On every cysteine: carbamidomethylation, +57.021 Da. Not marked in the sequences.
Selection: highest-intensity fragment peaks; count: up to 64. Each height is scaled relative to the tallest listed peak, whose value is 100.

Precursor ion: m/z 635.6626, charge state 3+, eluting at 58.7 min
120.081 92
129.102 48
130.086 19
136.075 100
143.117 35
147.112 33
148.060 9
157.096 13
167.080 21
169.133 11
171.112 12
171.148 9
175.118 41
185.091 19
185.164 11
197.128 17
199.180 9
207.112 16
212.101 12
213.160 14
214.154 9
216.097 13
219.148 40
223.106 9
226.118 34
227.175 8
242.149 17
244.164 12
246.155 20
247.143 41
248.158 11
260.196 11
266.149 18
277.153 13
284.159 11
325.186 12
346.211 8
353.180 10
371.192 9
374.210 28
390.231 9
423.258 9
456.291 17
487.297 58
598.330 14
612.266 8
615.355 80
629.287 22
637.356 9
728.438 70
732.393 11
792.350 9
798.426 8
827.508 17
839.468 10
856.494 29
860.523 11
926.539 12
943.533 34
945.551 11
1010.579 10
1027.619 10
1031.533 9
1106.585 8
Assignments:
m/z 175.118: y1
m/z 246.155: y2
m/z 374.210: y3
m/z 487.297: y4
m/z 615.355: y5
m/z 728.438: y6
m/z 856.494: y7
m/z 943.533: y8
m/z 1106.585: y9
m/z 171.112: b2
m/z 598.330: y5-NH3
m/z 839.468: y7-NH3
m/z 143.117: a2
m/z 266.149: PSV-H2O internal
m/z 284.159: PSV internal
m/z 371.192: PSVS internal
m/z 136.075: Y immonium
Top candidate: GLPSVSSGNYSQLQLQAR (prob. 99%)
Mods: none
Calculated monoisotopic mass: 1903.9752 Da
Precursor error: -4.8 ppm
Order not fixed by the main ion series: G1-L2, P3-N9

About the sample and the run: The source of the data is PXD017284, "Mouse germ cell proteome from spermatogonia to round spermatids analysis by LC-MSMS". The sample material stems from Mus musculus. The sample: material: male germ cells; fraction: fraction 5. Proteolysis: trypsin. Instrument used: Q Exactive HF. Fragmentation used: HCD.